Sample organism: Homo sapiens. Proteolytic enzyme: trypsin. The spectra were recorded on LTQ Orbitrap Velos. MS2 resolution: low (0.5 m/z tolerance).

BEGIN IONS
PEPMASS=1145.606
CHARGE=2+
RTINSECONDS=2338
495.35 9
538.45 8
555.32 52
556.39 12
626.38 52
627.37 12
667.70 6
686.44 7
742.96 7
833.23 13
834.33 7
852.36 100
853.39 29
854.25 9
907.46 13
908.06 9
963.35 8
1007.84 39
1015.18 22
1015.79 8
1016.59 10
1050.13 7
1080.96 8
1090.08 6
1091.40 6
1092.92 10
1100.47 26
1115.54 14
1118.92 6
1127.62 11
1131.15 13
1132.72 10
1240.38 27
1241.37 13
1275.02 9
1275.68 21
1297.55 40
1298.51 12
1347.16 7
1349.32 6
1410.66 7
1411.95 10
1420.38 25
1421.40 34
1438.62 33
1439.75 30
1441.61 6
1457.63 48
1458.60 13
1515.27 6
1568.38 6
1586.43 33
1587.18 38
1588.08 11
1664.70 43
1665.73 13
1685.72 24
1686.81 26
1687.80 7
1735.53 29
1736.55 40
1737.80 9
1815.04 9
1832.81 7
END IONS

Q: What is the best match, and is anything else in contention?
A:
- IYSLKVEC(cam)GPKYPEAPPSVR, 99%

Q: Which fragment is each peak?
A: y5 (555.32); y6 (626.38); y8 (852.36); y9 (1015.18); y11 (1240.38); y12 (1297.55); y13 (1457.63); y14 (1586.43); y15 (1685.72); y16^2 (907.46); y18^2 (1007.84); b7 (833.23); b11 (1275.68); b12 (1438.62); b14 (1664.70); b15 (1735.53); b16 (1832.81); b6-H2O (686.44); a12 (1410.66); y5 isotope (556.39); y6 isotope (627.37); y8 isotope (853.39); y11 isotope (1241.37); y12 isotope (1298.51); b12 isotope (1439.75); y13 isotope (1458.60); b14 isotope (1665.73); y15 isotope (1686.81)

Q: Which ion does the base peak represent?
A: At m/z 852.36: y8, corresponding to the last 8 residues (PEAPPSVR), charge 1+.